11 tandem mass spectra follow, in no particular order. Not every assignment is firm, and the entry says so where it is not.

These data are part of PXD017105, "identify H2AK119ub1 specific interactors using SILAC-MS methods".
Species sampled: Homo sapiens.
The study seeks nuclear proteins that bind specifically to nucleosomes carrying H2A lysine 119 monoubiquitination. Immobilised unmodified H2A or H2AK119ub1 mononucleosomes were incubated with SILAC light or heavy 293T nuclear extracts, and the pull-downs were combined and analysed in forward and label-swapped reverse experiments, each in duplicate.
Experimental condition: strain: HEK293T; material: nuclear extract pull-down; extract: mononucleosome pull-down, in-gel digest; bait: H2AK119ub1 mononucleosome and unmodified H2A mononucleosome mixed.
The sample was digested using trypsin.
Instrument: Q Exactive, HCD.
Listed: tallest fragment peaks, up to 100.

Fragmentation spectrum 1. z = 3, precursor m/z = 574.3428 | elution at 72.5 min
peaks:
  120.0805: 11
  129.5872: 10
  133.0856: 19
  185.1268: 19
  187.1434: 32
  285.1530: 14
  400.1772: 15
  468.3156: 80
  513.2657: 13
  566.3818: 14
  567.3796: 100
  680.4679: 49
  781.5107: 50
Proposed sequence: IGNVEISQVTIVGIIR(+10)
Reliability: 90%
Precursor mass error: -3.3 ppm | Matched intensity: 76% | Species: Homo sapiens | Measured neutral mass: 1720.007 Da
What each peak is:
m/z 185.1268: y1
m/z 468.3156: y4
m/z 567.3796: y5
m/z 680.4679: y6
m/z 781.5107: y7
m/z 285.1530: b3
m/z 513.2657: b5

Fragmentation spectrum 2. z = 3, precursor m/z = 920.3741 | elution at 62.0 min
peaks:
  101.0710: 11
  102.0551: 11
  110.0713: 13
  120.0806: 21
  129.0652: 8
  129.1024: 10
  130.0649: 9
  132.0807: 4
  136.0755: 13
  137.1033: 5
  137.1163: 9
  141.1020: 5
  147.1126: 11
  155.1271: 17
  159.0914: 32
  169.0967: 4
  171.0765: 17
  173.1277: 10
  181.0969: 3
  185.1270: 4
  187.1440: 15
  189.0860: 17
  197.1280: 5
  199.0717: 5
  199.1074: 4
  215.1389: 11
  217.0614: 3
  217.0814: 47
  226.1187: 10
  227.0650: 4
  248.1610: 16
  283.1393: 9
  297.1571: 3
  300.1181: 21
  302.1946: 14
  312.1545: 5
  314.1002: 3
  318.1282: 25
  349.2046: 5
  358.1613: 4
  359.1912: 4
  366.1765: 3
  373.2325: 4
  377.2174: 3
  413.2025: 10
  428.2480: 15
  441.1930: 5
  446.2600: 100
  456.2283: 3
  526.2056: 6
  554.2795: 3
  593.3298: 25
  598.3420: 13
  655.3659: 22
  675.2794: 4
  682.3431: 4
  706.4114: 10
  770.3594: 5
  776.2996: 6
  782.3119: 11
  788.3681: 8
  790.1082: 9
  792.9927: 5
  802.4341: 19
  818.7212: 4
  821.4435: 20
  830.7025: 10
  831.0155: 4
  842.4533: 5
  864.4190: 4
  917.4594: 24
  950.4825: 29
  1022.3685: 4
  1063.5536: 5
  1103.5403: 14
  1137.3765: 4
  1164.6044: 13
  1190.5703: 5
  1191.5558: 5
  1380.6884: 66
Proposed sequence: LDHC(cam)YSMDDSEDTSWDFGPQAFK(+8)
Reliability: 99%
Precursor mass error: -1.4 ppm | Matched intensity: 29% | Species: Homo sapiens | Measured neutral mass: 2758.100 Da
What each peak is:
m/z 155.1271: y1
m/z 302.1946: y2
m/z 373.2325: y3
m/z 598.3420: y5
m/z 655.3659: y6
m/z 802.4341: y7
m/z 917.4594: y8
m/z 1103.5403: y9
m/z 1190.5703: y10
m/z 366.1765: b3
m/z 526.2056: b4
m/z 776.2996: b6
m/z 1022.3685: b8
m/z 137.1163: y1-H2O
m/z 283.1393: int. GPQ
m/z 297.1571: int. PQA
m/z 101.0710: Imm-Q
m/z 102.0551: Imm-E
m/z 110.0713: Imm-H
m/z 120.0806: Imm-F
m/z 136.0755: Imm-Y
m/z 159.0914: Imm-W

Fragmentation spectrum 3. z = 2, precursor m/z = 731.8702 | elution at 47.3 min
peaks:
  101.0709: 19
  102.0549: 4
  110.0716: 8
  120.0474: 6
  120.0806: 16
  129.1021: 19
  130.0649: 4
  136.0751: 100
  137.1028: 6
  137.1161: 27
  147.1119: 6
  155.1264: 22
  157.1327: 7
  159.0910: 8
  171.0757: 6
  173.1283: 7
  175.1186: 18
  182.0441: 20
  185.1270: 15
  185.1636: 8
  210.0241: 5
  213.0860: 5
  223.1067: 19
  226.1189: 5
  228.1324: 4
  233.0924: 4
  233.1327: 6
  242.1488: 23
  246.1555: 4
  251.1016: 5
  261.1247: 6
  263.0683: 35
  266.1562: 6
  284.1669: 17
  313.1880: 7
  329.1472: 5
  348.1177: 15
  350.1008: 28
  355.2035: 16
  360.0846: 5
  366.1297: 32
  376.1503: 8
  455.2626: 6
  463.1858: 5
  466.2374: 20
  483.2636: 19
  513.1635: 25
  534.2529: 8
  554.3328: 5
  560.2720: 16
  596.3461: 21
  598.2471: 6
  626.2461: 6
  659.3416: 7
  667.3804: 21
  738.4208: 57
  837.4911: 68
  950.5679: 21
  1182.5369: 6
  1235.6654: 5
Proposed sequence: YSDM(ox)IVAAIQAEK(+8)
Reliability: 99%
Precursor mass error: -0.4 ppm | Matched intensity: 77% | Species: Homo sapiens | Measured neutral mass: 1461.726 Da
What each peak is:
m/z 155.1264: y1
m/z 284.1669: y2
m/z 355.2035: y3
m/z 483.2636: y4
m/z 596.3461: y5
m/z 667.3804: y6
m/z 738.4208: y7
m/z 837.4911: y8
m/z 950.5679: y9
m/z 251.1016: b2
m/z 366.1297: b3
m/z 513.1635: b4
m/z 626.2461: b5
m/z 137.1161: y1-H2O
m/z 266.1562: y2-H2O
m/z 466.2374: y4-NH3
m/z 1235.6654: y12-CH4SO
m/z 233.0924: b2-H2O
m/z 348.1177: b3-H2O
m/z 223.1067: a2
m/z 598.2471: a5
m/z 157.1327: int. AI-CO
m/z 185.1270: int. AI
m/z 233.1327: int. M(ox)I-CO
m/z 242.1488: int. IQ
m/z 261.1247: int. M(ox)I
m/z 263.0683: int. DM(ox)
m/z 313.1880: int. AIQ
m/z 350.1008: int. SDM(ox)
m/z 376.1503: int. DM(ox)I
m/z 463.1858: int. SDM(ox)I
m/z 101.0709: Imm-Q
m/z 102.0549: Imm-E
m/z 136.0751: Imm-Y

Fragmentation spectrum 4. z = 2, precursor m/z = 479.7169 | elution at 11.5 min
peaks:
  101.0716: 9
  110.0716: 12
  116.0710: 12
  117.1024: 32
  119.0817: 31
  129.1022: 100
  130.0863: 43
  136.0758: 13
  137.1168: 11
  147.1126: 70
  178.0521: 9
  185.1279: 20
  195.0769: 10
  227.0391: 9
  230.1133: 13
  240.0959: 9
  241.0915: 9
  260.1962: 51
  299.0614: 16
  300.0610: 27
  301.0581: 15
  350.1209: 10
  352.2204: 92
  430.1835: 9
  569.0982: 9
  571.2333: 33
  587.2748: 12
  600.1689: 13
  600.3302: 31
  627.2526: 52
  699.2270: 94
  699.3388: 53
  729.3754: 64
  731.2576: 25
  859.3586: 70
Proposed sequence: VC(cam)STNDLK plus a sodium ion in place of a proton (+21.982 Da), site not determined
Reliability: 90%
Species: Homo sapiens | Measured neutral mass: 957.419 Da
What each peak is:
m/z 147.1126: y1
m/z 260.1962: y2
m/z 859.3586: y7
m/z 430.1835: y7++
m/z 129.1022: y1-H2O
m/z 130.0863: y1-NH3

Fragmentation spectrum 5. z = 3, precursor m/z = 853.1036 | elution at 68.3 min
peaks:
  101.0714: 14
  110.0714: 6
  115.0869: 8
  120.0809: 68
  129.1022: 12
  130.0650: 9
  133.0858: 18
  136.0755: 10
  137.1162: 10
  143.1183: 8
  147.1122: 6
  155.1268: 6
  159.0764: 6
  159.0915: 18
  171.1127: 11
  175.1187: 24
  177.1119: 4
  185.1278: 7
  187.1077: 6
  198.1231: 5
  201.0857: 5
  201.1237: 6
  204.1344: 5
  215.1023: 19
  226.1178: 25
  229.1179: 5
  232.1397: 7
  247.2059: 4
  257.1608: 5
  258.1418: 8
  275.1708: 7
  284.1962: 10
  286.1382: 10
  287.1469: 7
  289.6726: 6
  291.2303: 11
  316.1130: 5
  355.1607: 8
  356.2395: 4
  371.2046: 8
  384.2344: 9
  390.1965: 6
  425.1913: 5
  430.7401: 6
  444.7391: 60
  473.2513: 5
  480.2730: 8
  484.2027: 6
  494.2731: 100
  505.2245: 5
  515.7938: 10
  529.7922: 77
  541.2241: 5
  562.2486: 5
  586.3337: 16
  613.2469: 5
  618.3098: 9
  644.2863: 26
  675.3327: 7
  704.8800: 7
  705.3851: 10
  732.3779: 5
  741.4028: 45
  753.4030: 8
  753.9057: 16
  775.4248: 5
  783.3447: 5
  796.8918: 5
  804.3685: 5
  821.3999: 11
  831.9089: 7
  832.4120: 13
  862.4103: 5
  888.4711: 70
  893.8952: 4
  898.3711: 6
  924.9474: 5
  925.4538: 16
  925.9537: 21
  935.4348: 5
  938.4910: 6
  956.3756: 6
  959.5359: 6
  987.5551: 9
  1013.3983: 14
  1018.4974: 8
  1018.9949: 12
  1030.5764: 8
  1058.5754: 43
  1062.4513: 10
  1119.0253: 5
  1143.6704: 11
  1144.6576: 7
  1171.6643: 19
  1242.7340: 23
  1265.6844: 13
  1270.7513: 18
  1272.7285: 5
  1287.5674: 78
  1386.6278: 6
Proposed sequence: RNIPPYFVALVPQEEE(cam)LDDQK
Reliability: 40%
Also possible: RNIPPYFVALVPQEEELD(cam)DQK - 20%
Measured neutral mass: 2556.289 Da
What each peak is for the leading candidate:
m/z 147.1122: y1
m/z 275.1708: y2
m/z 390.1965: y3
m/z 505.2245: y4
m/z 618.3098: y5
m/z 804.3685: y6
m/z 1062.4513: y8
m/z 1287.5674: y10
m/z 644.2863: y10++
m/z 1386.6278: y11
m/z 384.2344: b3
m/z 289.6726: b5++
m/z 741.4028: b6
m/z 371.2046: b6++
m/z 888.4711: b7
m/z 444.7391: b7++
m/z 494.2731: b8++
m/z 1058.5754: b9
m/z 529.7922: b9++
m/z 1171.6643: b10
m/z 586.3337: b10++
m/z 129.1022: y1-H2O
m/z 257.1608: y2-H2O
m/z 258.1418: y2-NH3
m/z 232.1397: b4-H2O++
m/z 356.2395: a3
m/z 1030.5764: a9
m/z 1143.6704: a10
m/z 143.1183: int. VA-CO
m/z 171.1127: int. VA
m/z 185.1278: int. AL
m/z 198.1231: int. PQ-CO
m/z 201.1237: int. LD-CO
m/z 226.1178: int. PQ
m/z 229.1179: int. LD
m/z 284.1962: int. VAL
m/z 316.1130: int. EE(cam)
m/z 355.1607: int. PQE
m/z 484.2027: int. PQEE
m/z 783.3447: int. PQEEE(cam)L
m/z 101.0714: Imm-Q
m/z 120.0809: Imm-F
m/z 136.0755: Imm-Y

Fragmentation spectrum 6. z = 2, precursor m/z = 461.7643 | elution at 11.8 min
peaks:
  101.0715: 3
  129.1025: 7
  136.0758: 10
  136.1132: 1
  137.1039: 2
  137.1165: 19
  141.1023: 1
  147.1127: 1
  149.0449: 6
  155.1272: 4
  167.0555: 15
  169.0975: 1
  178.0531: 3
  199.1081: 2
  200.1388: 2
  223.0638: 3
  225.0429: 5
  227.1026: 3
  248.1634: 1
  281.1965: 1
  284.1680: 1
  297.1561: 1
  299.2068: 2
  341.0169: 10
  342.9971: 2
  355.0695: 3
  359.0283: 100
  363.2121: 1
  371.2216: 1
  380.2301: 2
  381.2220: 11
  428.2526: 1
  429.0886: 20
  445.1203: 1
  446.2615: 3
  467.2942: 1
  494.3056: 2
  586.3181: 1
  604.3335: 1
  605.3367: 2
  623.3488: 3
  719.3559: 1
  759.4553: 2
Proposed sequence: YK(+8)ELPEK(+8)
Reliability: 90%
Precursor mass error: -0.2 ppm | Matched intensity: 22% | Species: Homo sapiens | Measured neutral mass: 921.514 Da
What each peak is:
m/z 155.1272: y1
m/z 284.1680: y2
m/z 381.2220: y3
m/z 494.3056: y4
m/z 623.3488: y5
m/z 759.4553: y6
m/z 380.2301: y6++
m/z 137.1165: y1-H2O
m/z 363.2121: y3-H2O
m/z 605.3367: y5-H2O
m/z 371.2216: y6-H2O++
m/z 136.0758: Imm-Y

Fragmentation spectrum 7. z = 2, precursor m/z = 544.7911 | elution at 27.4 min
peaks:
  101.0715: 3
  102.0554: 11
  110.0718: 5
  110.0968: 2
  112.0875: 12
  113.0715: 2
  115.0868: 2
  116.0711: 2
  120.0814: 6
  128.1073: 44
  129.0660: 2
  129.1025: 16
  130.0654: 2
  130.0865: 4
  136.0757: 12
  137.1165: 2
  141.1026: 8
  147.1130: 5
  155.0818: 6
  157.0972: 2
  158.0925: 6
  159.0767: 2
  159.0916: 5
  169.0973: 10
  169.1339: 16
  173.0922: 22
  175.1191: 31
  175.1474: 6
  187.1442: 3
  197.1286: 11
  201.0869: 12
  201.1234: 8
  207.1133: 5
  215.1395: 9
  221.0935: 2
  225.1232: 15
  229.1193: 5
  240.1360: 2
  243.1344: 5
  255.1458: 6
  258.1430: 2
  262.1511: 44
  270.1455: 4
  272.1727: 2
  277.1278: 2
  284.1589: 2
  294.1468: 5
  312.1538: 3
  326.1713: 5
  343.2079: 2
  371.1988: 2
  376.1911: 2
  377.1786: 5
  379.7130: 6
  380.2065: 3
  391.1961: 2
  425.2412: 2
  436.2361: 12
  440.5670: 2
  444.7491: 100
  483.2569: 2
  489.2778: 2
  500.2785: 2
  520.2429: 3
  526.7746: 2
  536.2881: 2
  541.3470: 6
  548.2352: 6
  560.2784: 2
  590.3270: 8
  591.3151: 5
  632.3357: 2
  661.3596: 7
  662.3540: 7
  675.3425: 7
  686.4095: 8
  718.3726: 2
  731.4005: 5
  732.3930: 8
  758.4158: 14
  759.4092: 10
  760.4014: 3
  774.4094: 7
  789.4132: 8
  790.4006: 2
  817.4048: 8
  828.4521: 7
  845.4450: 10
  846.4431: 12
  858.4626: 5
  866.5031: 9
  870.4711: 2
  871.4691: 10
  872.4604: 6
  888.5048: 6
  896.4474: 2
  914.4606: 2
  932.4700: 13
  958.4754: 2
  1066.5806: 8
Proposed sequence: AEPVEVVAPR, carrying a sodium ion in place of a proton (+21.982 Da) at an undetermined site
Reliability: 90%
Species: Homo sapiens | Measured neutral mass: 1087.568 Da
What each peak is:
m/z 175.1191: y1
m/z 272.1727: y2
m/z 343.2079: y3
m/z 541.3470: y5
m/z 444.7491: y8++
m/z 201.0869: b2
m/z 548.2352: b5
m/z 817.4048: b8
m/z 914.4606: b9
m/z 158.0925: y1-NH3
m/z 255.1458: y2-NH3
m/z 675.3425: y6-NH3
m/z 774.4094: y7-NH3
m/z 870.4711: y8-H2O
m/z 871.4691: y8-NH3
m/z 436.2361: y8-NH3++
m/z 896.4474: b9-H2O
m/z 173.0922: a2
m/z 270.1455: a3
m/z 789.4132: a8
m/z 326.1713: int. EPV
m/z 102.0554: Imm-E
m/z 112.0875: Imm-R-NH3

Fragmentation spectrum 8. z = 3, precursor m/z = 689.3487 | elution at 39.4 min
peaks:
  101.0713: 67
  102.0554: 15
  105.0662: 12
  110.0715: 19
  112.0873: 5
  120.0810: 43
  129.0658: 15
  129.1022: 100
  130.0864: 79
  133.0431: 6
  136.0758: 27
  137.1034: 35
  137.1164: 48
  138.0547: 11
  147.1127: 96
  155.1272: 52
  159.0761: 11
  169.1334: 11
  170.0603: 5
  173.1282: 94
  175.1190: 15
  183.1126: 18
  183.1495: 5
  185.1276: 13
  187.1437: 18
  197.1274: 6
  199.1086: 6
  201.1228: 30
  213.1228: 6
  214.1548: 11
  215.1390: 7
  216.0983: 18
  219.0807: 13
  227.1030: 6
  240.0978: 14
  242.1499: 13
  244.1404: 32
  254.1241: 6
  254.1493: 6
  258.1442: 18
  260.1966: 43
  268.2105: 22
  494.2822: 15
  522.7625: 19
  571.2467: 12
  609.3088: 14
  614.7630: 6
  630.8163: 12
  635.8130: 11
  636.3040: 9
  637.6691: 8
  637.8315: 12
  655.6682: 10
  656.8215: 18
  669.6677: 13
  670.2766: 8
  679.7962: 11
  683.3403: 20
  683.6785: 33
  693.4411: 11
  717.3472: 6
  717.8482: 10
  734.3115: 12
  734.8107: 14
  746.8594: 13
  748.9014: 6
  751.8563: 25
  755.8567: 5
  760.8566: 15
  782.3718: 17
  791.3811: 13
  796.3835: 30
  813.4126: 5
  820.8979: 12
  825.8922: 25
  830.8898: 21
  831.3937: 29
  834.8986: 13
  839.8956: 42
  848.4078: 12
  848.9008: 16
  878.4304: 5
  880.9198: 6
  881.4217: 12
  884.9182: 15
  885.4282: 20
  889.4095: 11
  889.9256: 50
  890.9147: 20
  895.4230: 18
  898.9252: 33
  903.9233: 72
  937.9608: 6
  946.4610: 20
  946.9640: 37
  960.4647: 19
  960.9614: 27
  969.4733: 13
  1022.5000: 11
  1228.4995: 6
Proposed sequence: unidentified
Measured neutral mass: 2065.024 Da

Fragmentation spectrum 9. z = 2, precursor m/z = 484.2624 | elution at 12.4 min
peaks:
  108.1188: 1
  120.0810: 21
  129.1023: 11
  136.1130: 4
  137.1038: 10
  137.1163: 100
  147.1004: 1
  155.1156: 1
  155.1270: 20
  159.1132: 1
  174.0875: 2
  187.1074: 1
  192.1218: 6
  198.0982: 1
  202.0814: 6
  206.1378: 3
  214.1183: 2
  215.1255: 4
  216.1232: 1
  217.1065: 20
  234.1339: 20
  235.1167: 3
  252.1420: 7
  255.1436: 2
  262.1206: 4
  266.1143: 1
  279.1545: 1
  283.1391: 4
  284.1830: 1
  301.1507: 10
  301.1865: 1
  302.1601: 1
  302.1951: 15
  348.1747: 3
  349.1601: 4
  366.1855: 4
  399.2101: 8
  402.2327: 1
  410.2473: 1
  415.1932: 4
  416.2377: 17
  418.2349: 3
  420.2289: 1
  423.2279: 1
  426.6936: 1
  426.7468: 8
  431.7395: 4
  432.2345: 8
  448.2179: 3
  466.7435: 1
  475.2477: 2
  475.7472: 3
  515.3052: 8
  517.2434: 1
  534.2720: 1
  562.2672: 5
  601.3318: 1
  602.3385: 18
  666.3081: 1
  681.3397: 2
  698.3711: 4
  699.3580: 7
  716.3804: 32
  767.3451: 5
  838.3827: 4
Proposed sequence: DK(+8)NSVNFK(+8)
Reliability: 99%
Precursor mass error: -0.3 ppm | Matched intensity: 76% | Species: Homo sapiens | Measured neutral mass: 966.510 Da
What each peak is:
m/z 155.1270: y1
m/z 302.1951: y2
m/z 416.2377: y3
m/z 515.3052: y4
m/z 602.3385: y5
m/z 716.3804: y6
m/z 426.7468: y7++
m/z 252.1420: b2
m/z 366.1855: b3
m/z 137.1163: y1-H2O
m/z 284.1830: y2-H2O
m/z 399.2101: y3-NH3
m/z 698.3711: y6-H2O
m/z 699.3580: y6-NH3
m/z 418.2349: y7-NH3++
m/z 234.1339: b2-H2O
m/z 235.1167: b2-NH3
m/z 348.1747: b3-H2O
m/z 349.1601: b3-NH3
m/z 534.2720: b5-H2O
m/z 475.7472: parent-NH3++
m/z 159.1132: int. SV-CO
m/z 174.0875: int. NS-CO
m/z 187.1074: int. SV
m/z 202.0814: int. NS
m/z 214.1183: int. VN
m/z 262.1206: int. NF
m/z 283.1391: int. NSV-H2O
m/z 301.1507: int. NSV
m/z 415.1932: int. NSVN
m/z 448.2179: int. SVNF
m/z 120.0810: Imm-F

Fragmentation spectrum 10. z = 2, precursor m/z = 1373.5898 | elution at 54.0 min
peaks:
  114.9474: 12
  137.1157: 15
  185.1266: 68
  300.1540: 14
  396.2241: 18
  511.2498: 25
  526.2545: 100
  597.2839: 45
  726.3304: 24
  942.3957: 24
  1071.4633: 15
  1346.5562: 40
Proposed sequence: GSSPGIQDTLEAEDGAFETDEAPEDR(+10)
Reliability: 90%
Precursor mass error: -4.2 ppm | Matched intensity: 93% | Species: Homo sapiens | Measured neutral mass: 2745.165 Da
What each peak is:
m/z 185.1266: y1
m/z 300.1540: y2
m/z 526.2545: y4
m/z 597.2839: y5
m/z 726.3304: y6
m/z 942.3957: y8
m/z 1071.4633: y9
m/z 1346.5562: y12
m/z 396.2241: int. PGIQ
m/z 511.2498: int. PGIQD

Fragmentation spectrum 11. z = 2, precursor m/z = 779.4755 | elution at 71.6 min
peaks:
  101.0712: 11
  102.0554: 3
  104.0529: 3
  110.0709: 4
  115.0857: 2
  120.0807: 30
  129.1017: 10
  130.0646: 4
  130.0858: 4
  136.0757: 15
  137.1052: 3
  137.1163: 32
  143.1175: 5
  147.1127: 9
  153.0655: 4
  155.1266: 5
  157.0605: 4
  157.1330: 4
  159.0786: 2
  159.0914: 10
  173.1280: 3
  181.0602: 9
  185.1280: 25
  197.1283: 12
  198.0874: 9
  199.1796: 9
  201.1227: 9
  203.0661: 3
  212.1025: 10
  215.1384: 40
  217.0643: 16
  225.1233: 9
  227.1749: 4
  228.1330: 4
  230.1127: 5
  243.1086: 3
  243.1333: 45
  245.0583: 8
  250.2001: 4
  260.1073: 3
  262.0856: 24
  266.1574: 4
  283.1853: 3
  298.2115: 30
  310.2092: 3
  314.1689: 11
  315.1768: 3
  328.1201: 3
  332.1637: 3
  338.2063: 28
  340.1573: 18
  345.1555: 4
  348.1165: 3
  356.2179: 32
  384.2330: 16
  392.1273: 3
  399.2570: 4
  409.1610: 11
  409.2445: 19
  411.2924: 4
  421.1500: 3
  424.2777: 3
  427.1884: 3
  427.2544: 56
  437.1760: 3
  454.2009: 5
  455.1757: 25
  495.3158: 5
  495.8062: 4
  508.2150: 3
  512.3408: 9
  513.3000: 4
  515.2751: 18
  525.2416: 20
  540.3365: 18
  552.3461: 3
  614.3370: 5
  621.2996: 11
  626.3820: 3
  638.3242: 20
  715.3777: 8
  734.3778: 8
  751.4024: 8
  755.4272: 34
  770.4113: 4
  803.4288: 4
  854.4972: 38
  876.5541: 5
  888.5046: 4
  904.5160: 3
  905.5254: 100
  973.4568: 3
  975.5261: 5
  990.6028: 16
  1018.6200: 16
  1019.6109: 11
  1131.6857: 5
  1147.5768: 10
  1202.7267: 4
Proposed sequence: EILALIPNQNALLK(+8)
Reliability: 85%
Precursor mass error: -1.1 ppm | Matched intensity: 46% | Species: Homo sapiens | Measured neutral mass: 1556.936 Da
What each peak is:
m/z 155.1266: y1
m/z 905.5254: y8
m/z 1018.6200: y9
m/z 1131.6857: y10
m/z 1202.7267: y11
m/z 243.1333: b2
m/z 356.2179: b3
m/z 427.2544: b4
m/z 540.3365: b5
m/z 137.1163: y1-H2O
m/z 250.2001: y2-H2O
m/z 888.5046: y8-NH3
m/z 225.1233: b2-H2O
m/z 338.2063: b3-H2O
m/z 409.2445: b4-H2O
m/z 102.0554: a1
m/z 215.1384: a2
m/z 399.2570: a4
m/z 512.3408: a5
m/z 298.2115: int. ILA
m/z 411.2924: int. ILAL
m/z 454.2009: int. PNQN
m/z 525.2416: int. PNQNA
m/z 638.3242: int. PNQNAL
m/z 101.0712: Imm-Q